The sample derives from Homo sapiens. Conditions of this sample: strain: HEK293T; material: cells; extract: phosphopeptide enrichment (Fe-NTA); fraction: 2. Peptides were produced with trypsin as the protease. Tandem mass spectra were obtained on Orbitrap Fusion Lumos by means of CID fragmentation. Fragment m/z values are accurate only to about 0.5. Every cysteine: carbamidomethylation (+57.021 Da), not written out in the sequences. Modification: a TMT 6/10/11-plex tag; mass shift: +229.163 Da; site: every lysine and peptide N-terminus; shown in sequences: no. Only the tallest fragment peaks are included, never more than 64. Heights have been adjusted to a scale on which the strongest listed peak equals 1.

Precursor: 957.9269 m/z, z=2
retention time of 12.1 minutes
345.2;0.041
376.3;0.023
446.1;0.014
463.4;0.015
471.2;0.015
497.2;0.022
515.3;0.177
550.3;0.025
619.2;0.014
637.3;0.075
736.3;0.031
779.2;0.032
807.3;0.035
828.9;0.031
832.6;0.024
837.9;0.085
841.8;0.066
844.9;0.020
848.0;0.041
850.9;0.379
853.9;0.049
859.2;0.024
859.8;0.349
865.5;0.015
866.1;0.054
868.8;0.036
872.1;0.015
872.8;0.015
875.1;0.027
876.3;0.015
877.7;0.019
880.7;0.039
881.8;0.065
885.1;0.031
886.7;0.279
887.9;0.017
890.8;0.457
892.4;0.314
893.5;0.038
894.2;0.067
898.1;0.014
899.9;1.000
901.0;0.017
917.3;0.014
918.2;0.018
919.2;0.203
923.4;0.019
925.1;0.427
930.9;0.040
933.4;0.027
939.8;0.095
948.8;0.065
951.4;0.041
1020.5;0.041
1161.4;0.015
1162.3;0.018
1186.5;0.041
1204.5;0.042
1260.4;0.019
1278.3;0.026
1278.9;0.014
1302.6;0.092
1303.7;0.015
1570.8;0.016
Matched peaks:
- 376.3: y1
- 550.3: y3
- 637.3: y4
- 736.3: y5
- 807.3: y6
- 951.4: y8
- 1302.6: y11
- 345.2: b1
- 1278.3: b10
- 933.4: y8-H2O
- 1020.5: y9-H2O
- 1204.5: y11-H3PO4
- 515.3: b3-H3PO4
- 779.2: b5-H3PO4
- 859.2: b5-H2O
- 866.1: b6-H3PO4
- 923.4: b7-H3PO4
- 948.8: parent-H2O++
- 1303.7: y11 iso1
Proposed peptide: DTS(+79.97)PS(+79.97)SGSAVSSSK
Chance of being right: 50%
Could also be: DTS(+79.97)PSS(+79.97)GSAVSSSK 40%; other 10%
The site of the modification is ambiguous.
Organism: Homo sapiens
Precursor neutral mass: 1913.839 Da